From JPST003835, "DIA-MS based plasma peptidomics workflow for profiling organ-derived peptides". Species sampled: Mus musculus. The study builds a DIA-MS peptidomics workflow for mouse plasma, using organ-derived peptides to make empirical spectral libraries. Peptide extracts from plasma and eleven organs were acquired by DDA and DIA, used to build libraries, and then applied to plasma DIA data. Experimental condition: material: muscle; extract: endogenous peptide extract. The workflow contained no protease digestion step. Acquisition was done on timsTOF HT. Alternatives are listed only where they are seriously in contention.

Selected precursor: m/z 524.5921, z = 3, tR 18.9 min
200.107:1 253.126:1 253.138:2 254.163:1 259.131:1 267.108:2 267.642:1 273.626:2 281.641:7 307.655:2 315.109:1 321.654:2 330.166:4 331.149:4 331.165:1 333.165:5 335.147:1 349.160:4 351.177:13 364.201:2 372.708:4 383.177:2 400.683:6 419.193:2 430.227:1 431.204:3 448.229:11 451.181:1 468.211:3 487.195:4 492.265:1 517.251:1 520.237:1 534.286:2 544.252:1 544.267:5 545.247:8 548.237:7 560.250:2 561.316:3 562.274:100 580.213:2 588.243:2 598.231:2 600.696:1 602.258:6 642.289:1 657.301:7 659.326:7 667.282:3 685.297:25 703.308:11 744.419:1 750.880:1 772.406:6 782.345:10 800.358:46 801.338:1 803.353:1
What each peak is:
m/z 253.13: y2+ +HP
m/z 602.26: y5+ +GYE
m/z 703.31: y6+ +T
m/z 800.36: y7+ +P
m/z 400.68: y7++
m/z 349.16: b3+ +NPH
m/z 448.23: b4+ +V
m/z 562.27: b5+ +N
m/z 281.64: b5++
m/z 659.33: b6+ +P
m/z 330.17: b6++
m/z 772.41: b7+ +L
m/z 685.30: y6-H2O+
m/z 782.35: y7-H2O+
m/z 331.15: b3-H2O+
m/z 431.20: b4-NH3+
m/z 544.27: b5-H2O+
m/z 545.25: b5-NH3+
m/z 321.65: b6-NH3++
m/z 744.42: a7+
m/z 267.11: internal EH
m/z 351.18: internal HVN
m/z 419.19: internal PTGY
m/z 451.18: internal TGYE
m/z 487.20: internal GYEH
m/z 548.24: internal PTGYE
Candidate peptides:
1. NPHVNPLPTGYEHP, probability 99%
Modifications: none
Molecular formula: C71H102N20O21
Error: +1.0 ppm
Matched intensity: 83%
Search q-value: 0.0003
Protein: Cytochrome c oxidase subunit 6A2, mitochondrial (Cox6a2, P43023)
Species: Mus musculus
Measured neutral mass: 1570.754 Da
Residues the ladder does not order: N1-H3, G10-E12, H13-P14